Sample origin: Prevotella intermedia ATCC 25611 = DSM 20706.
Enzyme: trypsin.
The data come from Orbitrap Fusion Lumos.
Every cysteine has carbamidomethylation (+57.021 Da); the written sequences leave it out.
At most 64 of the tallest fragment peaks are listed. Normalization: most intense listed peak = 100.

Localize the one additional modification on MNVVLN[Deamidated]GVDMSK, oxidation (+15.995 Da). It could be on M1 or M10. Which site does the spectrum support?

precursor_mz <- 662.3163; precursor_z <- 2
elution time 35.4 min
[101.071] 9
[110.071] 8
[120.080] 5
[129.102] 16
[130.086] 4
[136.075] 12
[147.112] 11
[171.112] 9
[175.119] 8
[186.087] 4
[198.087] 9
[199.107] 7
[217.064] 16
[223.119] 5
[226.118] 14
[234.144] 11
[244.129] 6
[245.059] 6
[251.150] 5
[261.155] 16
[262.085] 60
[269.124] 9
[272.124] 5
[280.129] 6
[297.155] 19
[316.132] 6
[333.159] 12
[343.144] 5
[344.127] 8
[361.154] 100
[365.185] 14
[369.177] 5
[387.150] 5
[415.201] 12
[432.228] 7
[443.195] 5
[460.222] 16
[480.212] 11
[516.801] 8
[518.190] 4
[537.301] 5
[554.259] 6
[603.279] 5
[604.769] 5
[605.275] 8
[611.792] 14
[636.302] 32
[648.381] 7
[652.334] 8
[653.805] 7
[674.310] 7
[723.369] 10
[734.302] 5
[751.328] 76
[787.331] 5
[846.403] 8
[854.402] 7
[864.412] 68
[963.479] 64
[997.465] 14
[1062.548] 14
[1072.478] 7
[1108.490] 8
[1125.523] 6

The peptide is M[Oxidation]NVVLN[Deamidated]GVDMSK; the site is M1. The ion evidence from b3 at 361.154, y7 at 751.328 and y8 at 864.412 matches a modified M1 and not a modification on M10.

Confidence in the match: 0.99
Assigned peaks: b3 at 361.154, y7 at 751.328, y8 at 864.412, y9 at 963.479, b2 at 262.085, y6 at 636.302, b3-CH4SO at 297.155, b4 at 460.222, y1-H2O at 129.102, y3 at 365.185, y10 at 1062.548, a3 at 333.159, y4 at 480.212, y2 at 234.144, y1 at 147.112, b2-CH4SO at 198.087, b3-NH3 at 344.127, y8-H2O at 846.403, a4 at 432.228, b10-H2O at 1072.478, parent-NH3++ at 653.805, b2-NH3 at 245.059, internal N[Deamidated]GVD at 387.150, b4-NH3 at 443.195, y7-NH3 at 734.302, b3-H2O at 343.144, internal N[Deamidated]GV at 272.124, y1-NH3 at 130.086